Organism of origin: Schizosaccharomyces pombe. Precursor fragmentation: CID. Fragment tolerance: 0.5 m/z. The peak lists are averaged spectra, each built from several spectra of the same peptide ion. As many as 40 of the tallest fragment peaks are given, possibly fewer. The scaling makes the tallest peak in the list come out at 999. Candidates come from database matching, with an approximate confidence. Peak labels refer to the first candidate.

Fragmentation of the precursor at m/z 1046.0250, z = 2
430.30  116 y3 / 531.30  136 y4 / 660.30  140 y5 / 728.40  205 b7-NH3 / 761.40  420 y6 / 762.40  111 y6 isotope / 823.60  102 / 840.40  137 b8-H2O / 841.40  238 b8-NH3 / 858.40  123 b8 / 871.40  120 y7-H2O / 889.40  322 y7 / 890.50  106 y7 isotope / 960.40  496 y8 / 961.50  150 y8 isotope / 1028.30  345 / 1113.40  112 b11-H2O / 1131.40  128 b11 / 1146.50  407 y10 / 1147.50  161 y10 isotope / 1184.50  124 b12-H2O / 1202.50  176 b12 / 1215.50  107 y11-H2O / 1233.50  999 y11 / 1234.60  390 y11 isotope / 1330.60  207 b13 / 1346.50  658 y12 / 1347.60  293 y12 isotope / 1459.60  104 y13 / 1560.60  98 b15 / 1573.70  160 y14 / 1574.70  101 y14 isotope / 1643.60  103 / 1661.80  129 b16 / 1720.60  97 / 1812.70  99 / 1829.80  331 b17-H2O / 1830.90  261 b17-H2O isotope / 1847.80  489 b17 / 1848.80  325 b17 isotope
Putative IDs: {"GSIIM[Oxidation]NLLSDAAQTETWPK": "99%"}
Monoisotopic mass: 2090.0354 Da
Share of listed intensity explained: 92%
Backbone bonds with an ion: 12 of 18
From protein: Probable ketol-acid reductoisomerase, mitochondrial (ilv5, P78827)
Taxon: Schizosaccharomyces pombe
Order taken from the database: G1-M5, D10-A11, P18-K19